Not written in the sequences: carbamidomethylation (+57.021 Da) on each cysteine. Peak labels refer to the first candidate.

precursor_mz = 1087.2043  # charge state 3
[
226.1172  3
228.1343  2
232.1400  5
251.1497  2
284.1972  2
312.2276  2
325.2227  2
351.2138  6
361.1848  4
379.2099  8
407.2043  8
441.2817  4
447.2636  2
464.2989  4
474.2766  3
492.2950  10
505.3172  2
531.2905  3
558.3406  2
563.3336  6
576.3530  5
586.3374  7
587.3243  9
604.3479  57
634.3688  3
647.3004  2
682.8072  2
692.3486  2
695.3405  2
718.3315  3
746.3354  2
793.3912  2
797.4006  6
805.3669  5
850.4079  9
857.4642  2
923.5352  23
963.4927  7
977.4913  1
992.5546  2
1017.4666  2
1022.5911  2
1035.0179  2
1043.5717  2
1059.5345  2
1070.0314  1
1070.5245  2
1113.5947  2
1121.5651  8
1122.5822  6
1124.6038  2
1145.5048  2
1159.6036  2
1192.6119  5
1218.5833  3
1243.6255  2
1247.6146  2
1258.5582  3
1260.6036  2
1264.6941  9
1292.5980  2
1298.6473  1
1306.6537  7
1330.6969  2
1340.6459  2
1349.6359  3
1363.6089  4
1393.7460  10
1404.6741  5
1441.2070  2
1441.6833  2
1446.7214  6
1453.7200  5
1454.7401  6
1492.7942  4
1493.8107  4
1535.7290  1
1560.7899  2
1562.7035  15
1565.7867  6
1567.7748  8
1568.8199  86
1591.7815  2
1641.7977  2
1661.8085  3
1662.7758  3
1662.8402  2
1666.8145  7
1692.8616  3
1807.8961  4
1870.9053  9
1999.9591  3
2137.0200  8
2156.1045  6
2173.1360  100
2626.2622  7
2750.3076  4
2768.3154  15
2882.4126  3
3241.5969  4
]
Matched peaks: [(232.1400, "y2 +GR"), (361.1848, "y3 +E"), (474.2766, "y4 +I"), (692.3486, "y6 +SM"), (793.3912, "y7 +T"), (850.4079, "y8 +G"), (963.4927, "y9 +L"), (1121.5651, "y11 +GT"), (1192.6119, "y12 +A"), (1306.6537, "y13 +N"), (1453.7200, "y14 +F"), (1567.7748, "y15 +N"), (1666.8145, "y16 +V"), (1870.9053, "y18 +GF"), (1999.9591, "y19 +E"), (2137.0200, "y20 +H"), (2626.2622, "y25"), (2768.3154, "y27 +AA"), (1441.2070, "y28(2+) +L"), (379.2099, "b4"), (492.2950, "b5 +L"), (563.3336, "b6 +A"), (634.3688, "b7 +A"), (992.5546, "b11"), (1446.7214, "b15"), (797.4006, "b16(2+) +F"), (1692.8616, "b17 +V"), (977.4913, "b19(2+) +NF"), (1070.0314, "b21(2+) +NA"), (1340.6459, "y26-NH3(2+)"), (2750.3076, "y27-H2O"), (2882.4126, "b29-NH3"), (351.2138, "a4"), (464.2989, "a5"), (1070.5245, "b21(2+)+i")]
Peptide: LGAHLAAGTTVMHEGFVNFNAGTLGTSMIEGR
Estimated probability: 99%
Not ruled out: none close
PTMs: none
Calculated monoisotopic mass: 3258.5914 Da
Cleavages seen: 22 of 31
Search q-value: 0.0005
From protein: 2,3,4,5-tetrahydropyridine-2,6-dicarboxylate N-succinyltransferase (dapD, A0ABY3Z979)
Order not fixed by the main ion series: L1-H4, G8-V11, G22-T23, S27-M28, G31-R32

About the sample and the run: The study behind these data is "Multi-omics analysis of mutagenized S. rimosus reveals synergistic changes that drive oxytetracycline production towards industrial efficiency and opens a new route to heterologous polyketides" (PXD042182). Species: Streptomyces rimosus subsp. rimosus. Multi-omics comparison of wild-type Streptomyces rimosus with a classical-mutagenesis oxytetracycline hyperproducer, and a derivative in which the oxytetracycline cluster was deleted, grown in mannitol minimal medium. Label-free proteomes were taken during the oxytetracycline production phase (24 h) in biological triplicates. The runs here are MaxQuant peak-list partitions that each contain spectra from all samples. Conditions of this sample: material: cells. Protease: trypsin. The instrument in this experiment was Q Exactive HF. Charge deconvolution was applied to those fragments whose charge was readable.